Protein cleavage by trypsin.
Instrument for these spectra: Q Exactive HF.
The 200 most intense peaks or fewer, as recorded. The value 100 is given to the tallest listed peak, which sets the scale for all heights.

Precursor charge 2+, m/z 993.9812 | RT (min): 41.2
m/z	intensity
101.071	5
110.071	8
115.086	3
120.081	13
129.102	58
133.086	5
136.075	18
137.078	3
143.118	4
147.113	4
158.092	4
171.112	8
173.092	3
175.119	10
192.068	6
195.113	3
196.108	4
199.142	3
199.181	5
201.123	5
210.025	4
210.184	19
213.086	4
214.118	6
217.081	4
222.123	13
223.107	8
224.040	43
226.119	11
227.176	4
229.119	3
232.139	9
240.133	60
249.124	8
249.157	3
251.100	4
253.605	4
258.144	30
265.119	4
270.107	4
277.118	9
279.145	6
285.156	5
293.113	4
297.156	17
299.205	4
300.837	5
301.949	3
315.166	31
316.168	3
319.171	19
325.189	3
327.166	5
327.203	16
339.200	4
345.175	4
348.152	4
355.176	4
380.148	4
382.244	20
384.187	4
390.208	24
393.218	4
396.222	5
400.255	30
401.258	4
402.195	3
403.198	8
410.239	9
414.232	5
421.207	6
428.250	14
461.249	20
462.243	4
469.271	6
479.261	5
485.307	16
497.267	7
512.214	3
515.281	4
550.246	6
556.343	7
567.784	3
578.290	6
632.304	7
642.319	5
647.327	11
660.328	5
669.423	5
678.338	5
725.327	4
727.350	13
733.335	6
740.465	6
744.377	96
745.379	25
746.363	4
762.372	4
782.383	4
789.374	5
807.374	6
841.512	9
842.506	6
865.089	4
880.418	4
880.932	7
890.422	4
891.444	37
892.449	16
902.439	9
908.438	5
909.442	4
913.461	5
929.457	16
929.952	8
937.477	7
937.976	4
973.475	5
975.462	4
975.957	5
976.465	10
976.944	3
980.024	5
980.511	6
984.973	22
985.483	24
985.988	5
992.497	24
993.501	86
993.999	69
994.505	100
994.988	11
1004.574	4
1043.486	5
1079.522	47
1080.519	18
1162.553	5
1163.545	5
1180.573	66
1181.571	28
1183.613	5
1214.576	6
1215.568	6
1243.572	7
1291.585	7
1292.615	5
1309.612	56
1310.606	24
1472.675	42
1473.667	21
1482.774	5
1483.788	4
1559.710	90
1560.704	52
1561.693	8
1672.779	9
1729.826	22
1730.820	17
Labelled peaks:
| m/z | ion |
|---|---|
| 120.081 | imm F |
| 136.075 | imm Y |
| 137.078 | imm Y 13C |
| 143.118 | int(GI-28) |
| 158.092 | y1-17 |
| 171.112 | int(GI) |
| 175.119 | y1 |
| 201.123 | int(IS) |
| 223.107 | int(SY-28) |
| 232.139 | y2 |
| 240.133 | b2-18 |
| 249.124 | int(TF) |
| 251.100 | int(SY) |
| 258.144 | b2 |
| 265.119 | int(YE-28) |
| 293.113 | int(YE) |
| 297.156 | b3-18 |
| 299.205 | int(KGI) |
| 315.166 | b3 |
| 316.168 | b3 13C |
| 319.171 | y3 |
| 355.176 | int(PWA) |
| 390.208 | y4 |
| 400.255 | a4 |
| 401.258 | a4 13C |
| 410.239 | b4-18 |
| 421.207 | int(GISY) |
| 428.250 | b4 |
| 461.249 | y5 |
| 497.267 | b5-18 |
| 515.281 | b5 |
| 647.327 | y6 |
| 660.328 | b6-18 |
| 678.338 | b6 |
| 727.350 | y7-17 |
| 744.377 | y7 |
| 745.379 | y7 13C |
| 789.374 | b7-18 |
| 890.422 | b8-18 |
| 891.444 | y8 |
| 892.449 | y8 13C |
| 908.438 | b8 |
| 909.442 | b8 13C |
| 929.457 | y17^2+ |
| 929.952 | y17^2+ 13C |
| 975.462 | y9-17 |
| 984.973 | parent-18^2+ |
| 985.483 | parent-18^2+ 13C |
| 985.988 | parent-18^2+ 13C2 |
| 1079.522 | y10 |
| 1080.519 | y10 13C |
| 1162.553 | y11-18 |
| 1180.573 | y11 |
| 1181.571 | y11 13C |
| 1243.572 | b11 |
| 1309.612 | y12 |
| 1310.606 | y12 13C |
| 1472.675 | y13 |
| 1473.667 | y13 13C |
| 1559.710 | y14 |
| 1560.704 | y14 13C |
| 1672.779 | y15 |
| 1729.826 | y16 |
| 1730.820 | y16 13C |
Top candidate: EKGISYETSTFPWAASGR - 99%
Backbone bonds with an ion: 16 of 17; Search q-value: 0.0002; Observed mass: 1985.948 Da; Order not shown by the fragments: S9-T10